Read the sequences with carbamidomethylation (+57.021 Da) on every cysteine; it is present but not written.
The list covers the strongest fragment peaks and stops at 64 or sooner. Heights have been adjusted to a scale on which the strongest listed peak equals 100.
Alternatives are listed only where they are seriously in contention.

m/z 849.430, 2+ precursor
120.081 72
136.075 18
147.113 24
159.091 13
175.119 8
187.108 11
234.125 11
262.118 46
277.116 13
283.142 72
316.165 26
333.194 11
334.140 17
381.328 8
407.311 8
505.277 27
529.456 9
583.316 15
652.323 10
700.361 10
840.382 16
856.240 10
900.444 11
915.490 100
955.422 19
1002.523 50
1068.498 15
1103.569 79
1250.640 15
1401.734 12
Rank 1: VSFNFTSPEALTAWK, 99%
PTMs: none
Monoisotopic mass: 1696.8461 Da
Matched intensity: 64%
Backbone bonds with an ion: 8 of 14
Peaks accounted for: y1+ = 147.113, y2+ = 333.194, y4+ = 505.277, y8+ = 915.490, y9+ = 1002.523, y10+ = 1103.569, y11+ = 1250.640, b2+ = 187.108, b3-H2O+ = 316.165, internal FN-CO = 234.125, internal FN = 262.118, imm F = 120.081, imm W = 159.091

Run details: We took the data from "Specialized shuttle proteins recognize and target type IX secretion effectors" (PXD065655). organism=Flavobacterium johnsoniae. Sample conditions: strain: CJ1827 (streptomycin-resistant derivative of ATCC 17061); material: cell lysate; medium: Casitone Yeast Extract (CYE); extract: anti-GFP co-immunoprecipitation after DSSO cross-linking. Protease used: trypsin. These spectra were measured on Q Exactive Plus. The peak lists were processed by MaxQuant, which moves fragments of known charge to their 1+ m/z.